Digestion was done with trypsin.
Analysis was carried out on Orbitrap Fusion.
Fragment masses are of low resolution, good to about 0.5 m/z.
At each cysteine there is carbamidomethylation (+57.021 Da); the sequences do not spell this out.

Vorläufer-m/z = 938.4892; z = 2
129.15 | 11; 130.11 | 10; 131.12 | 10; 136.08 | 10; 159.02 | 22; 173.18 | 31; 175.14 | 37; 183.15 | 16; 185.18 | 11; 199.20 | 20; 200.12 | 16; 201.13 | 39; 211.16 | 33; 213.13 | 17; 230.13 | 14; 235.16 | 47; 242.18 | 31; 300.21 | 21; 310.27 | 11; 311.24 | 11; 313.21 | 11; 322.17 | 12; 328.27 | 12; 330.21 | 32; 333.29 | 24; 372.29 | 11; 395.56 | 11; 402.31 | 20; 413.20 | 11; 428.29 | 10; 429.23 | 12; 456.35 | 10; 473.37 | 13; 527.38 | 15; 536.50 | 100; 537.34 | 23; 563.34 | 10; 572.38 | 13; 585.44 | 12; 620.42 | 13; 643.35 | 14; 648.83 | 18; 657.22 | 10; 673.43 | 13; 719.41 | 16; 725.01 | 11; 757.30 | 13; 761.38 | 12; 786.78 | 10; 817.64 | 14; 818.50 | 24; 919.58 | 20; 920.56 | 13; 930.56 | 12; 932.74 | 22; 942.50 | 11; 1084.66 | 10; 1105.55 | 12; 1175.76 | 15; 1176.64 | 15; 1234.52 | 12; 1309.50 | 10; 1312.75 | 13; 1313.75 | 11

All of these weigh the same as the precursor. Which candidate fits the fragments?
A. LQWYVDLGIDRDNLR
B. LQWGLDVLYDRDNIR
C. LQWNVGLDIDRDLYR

A, that is, LQWYVDLGIDRDNLR.

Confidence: 0.98
Fragment annotation: 136.08: immonium Y, 159.02: immonium W, 175.14: y(1), 242.18: b(2), 402.31: y(3), 428.29: b(3), 536.50: y(9)^2+, 563.34: a(4), 643.35: y(11)^2+, 673.43: y(5) or b(5)-NH3, 725.01: y(12)^2+